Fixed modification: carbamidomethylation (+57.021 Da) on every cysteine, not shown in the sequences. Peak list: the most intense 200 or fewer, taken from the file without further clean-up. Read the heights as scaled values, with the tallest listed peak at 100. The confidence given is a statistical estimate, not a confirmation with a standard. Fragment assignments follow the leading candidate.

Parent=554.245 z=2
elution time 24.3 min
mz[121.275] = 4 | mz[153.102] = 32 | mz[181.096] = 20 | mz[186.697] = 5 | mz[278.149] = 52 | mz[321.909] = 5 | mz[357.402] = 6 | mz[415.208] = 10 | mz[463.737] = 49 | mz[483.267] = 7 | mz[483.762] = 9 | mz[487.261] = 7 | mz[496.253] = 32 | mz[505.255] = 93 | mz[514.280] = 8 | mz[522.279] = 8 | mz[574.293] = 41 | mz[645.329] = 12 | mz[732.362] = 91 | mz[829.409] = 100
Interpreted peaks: y5 (574.293); y6 +A (645.329); y7 +S (732.362); y8 +P (829.409); y8^2 (415.208); y9^2 +P (463.737); b2-98 (181.096); b3-98 (278.149); parent-98^2 (505.255)
Top hit: T(ph)PPSAPSQSR
Confidence in the match: almost certain
Mods: phosphorylation on T1
Intensity explained: 79%
Species: Homo sapiens
Neutral mass: 1106.475 Da

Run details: Material from Homo sapiens was analysed. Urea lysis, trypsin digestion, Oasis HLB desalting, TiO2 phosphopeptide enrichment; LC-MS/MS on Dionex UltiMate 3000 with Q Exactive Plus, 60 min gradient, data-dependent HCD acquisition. The digestion used trypsin. The mass spectrometer was Q Exactive Plus.